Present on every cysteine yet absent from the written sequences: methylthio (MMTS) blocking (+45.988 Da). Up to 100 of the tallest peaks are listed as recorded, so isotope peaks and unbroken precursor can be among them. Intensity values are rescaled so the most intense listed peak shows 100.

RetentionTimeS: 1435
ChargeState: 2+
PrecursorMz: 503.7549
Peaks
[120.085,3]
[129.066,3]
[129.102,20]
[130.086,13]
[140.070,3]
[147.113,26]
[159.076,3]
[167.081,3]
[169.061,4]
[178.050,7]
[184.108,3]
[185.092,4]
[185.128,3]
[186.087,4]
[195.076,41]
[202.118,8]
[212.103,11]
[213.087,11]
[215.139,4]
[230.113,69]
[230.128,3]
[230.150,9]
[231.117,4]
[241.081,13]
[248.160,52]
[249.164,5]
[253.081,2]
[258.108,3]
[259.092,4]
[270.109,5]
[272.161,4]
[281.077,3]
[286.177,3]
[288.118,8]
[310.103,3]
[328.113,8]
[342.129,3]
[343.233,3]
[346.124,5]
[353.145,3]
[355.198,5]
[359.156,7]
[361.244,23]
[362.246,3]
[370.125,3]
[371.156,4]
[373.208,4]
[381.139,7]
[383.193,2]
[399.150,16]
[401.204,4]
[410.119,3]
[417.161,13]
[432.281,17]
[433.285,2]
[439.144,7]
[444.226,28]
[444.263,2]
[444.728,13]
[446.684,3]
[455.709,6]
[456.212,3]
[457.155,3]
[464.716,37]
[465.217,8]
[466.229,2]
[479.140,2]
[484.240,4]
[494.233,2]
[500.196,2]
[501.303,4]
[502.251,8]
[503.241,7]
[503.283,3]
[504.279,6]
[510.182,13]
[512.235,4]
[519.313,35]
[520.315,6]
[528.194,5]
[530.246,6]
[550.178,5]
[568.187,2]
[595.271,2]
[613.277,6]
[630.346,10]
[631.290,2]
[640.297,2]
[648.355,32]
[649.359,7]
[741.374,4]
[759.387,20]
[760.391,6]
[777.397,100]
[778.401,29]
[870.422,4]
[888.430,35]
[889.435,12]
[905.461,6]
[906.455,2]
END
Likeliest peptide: TQEESALTK
Certainty: near certain
Alternatives: -
Modifications: none
Formula: C41H71N11O18
Theoretical neutral mass: 1005.4979 Da
Matched intensity: 71%
Measured neutral mass: 1005.495 Da
Fragment assignments: 147.113 y1, 248.160 y2, 361.244 y3, 432.281 y4, 519.313 y5, 648.355 y6, 777.397 y7, 905.461 y8, 230.113 b2, 359.156 b3, 129.102 y1-18, 130.086 y1-17, 230.150 y2-18, 343.233 y3-18, 501.303 y5-18, 630.346 y6-18, 759.387 y7-18, 888.430 y8-17, 444.226 y8-18^2+, 212.103 b2-18, 213.087 b2-17, 342.129 b3-17, 202.118 a2, 159.076 internal SA, 185.128 internal AL, 215.139 internal LT, 241.081 internal EE-18, 258.108 internal QE, 259.092 internal EE, 270.109 internal ESA-18, 272.161 internal SAL, 286.177 internal ALT, 288.118 internal ESA, 328.113 internal EES-18, 346.124 internal EES, 373.208 internal SALT, 401.204 internal ESAL, 417.161 internal EESA, 231.117 b2 iso1, 249.164 y2 iso1, 362.246 y3 iso1, 433.285 y4 iso1, 444.728 y8-18^2+ iso1, 520.315 y5 iso1, 649.359 y6 iso1, 760.391 y7-18 iso1, 778.401 y7 iso1, 889.435 y8-17 iso1

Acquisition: The sample analysed here came from Marchantia polymorpha. Proteins were proteolysed with trypsin. Fragmentation was carried out by HCD, with Orbitrap Exploris 480 as the instrument.